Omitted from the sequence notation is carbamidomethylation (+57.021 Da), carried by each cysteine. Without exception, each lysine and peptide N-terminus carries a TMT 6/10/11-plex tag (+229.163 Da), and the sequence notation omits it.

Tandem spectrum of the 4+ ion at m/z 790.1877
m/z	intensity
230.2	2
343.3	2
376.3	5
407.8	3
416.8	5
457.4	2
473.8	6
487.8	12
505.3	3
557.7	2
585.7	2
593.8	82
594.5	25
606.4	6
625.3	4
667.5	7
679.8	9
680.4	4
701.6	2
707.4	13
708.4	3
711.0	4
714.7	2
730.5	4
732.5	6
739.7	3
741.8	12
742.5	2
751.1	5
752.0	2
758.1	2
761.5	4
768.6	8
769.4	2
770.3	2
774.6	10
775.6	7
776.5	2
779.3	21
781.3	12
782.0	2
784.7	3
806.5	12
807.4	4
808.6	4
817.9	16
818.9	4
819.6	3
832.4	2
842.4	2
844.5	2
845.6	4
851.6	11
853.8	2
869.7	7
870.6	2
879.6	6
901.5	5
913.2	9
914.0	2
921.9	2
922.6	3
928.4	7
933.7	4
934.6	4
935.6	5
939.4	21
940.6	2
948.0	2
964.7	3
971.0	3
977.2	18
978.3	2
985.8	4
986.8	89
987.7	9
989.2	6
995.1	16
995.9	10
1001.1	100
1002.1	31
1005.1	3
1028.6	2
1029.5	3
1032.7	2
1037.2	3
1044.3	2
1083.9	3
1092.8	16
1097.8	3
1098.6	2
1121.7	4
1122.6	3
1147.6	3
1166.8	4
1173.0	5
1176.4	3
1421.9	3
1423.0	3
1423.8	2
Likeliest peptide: INKCPDFSTTGKWEVTTEK (almost certain, 99%)
Molecular formula: C130[13C]16H233N29[15N]4O41S | Mass error: -2.6 ppm | Explained intensity: 44% | Cleavages seen: 16 of 18 | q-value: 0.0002 | Measured neutral mass: 3156.722 Da
Fragment ions: 343.3 [b(1)] | 376.3 [y(1)] | 457.4 [b(2)] | 487.8 [b(4)^2] | 505.3 [y(2)] | 593.8 [b(6)^2] | 606.4 [y(3)] | 679.8 [b(12)^3] | 707.4 [y(4)] | 708.4 [y(4) 13C] | 741.8 [b(13)^3] | 761.5 [b(9)^2] | 768.6 [y(9)^2] | 806.5 [y(5)] | 807.4 [y(5) 13C] | 817.9 [b(15)^3] | 851.6 [b(16)^3] | 869.7 [y(11)^2] | 913.2 [y(12)^2] | 935.6 [y(6)] | 939.4 [y(18)^3] | 986.8 [y(13)^2] | 1044.3 [y(14)^2] | 1092.8 [y(15)^2] | 1121.7 [y(7)] | 1122.6 [y(7) 13C]

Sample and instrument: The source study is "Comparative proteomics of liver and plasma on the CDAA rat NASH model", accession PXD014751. Derived from Rattus norvegicus. Conditions of this sample: strain: Han Wistar (RjHan:WI); time: 12 weeks on diet; diet: CDAA and CSAA animals mixed in one TMT plex. Protein digestion was performed with trypsin. For these measurements the instrument was Orbitrap Fusion Lumos and fragmentation was done by CID. The fragment scans are low resolution (about ±0.5 m/z).